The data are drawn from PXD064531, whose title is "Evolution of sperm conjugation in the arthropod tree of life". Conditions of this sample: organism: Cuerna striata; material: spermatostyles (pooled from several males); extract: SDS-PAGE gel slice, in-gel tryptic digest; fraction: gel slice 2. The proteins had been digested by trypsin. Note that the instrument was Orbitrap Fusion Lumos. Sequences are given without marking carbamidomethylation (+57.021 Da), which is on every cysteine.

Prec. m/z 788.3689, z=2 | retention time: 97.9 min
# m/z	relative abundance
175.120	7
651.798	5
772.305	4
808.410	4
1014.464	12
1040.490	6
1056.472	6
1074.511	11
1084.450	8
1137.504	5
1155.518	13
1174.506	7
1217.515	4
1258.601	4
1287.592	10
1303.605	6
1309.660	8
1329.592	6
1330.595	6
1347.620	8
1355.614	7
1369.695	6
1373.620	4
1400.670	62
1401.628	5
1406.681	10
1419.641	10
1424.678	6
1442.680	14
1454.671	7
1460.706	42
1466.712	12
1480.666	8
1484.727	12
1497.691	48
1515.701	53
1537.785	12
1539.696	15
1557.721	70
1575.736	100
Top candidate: no reliable match